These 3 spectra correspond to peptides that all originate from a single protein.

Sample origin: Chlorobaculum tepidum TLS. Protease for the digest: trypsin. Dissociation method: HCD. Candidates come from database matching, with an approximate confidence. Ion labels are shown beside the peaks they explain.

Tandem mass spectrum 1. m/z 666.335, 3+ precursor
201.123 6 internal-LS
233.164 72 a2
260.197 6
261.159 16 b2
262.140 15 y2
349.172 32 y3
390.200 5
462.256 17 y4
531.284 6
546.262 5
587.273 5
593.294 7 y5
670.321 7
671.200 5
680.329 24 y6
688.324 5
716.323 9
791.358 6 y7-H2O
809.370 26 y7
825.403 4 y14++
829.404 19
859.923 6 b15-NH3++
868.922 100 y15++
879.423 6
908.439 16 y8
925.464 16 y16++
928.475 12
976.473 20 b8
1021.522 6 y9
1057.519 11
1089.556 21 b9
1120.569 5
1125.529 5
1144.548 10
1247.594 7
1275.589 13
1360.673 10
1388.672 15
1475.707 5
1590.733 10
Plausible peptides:
1. FLSLDRDELVESMLSDK: secure

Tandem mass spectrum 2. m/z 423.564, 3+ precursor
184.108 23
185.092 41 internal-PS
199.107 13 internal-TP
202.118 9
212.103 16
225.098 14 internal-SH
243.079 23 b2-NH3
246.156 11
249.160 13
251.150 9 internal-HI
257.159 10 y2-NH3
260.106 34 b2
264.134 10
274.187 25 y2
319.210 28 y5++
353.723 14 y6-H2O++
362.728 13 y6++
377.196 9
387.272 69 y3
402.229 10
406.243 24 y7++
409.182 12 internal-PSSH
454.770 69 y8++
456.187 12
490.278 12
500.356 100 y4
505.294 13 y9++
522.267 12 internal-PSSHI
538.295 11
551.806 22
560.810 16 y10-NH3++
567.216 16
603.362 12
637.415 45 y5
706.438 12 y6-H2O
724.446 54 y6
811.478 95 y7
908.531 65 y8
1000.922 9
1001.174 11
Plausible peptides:
1. MQTPSSHIIVR: secure

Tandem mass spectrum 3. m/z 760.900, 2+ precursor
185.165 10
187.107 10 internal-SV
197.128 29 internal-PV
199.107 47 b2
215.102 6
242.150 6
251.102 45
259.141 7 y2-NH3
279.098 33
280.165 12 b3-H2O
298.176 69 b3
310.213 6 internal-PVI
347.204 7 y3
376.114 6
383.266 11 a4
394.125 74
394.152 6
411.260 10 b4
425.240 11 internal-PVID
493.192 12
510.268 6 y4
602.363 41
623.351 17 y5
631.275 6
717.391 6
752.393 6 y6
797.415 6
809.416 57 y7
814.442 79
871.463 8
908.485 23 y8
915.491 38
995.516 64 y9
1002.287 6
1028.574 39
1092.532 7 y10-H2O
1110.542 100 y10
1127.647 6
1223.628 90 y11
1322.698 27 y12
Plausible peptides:
1. TPVIDSVGELYATR: secure
Apparently also in the isolation window: DYDVLTPDGSVALR, charge 2, m/z 760.88; its peaks: b2 279.10, b3 394.13, b4 493.19, y6 602.36, y7 717.39, y8 814.44, y9 915.49, y10 1028.57, y11 1127.65

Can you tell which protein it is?
3-dehydroquinate synthase (aroB, Q8KCK9).

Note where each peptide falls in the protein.
MQTPSSHIIVR (1-11), TPVIDSVGELYATR (12-25), FLSLDRDELVESMLSDK (306-322).

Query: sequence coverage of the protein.
11%, that is 42 of 368 residues.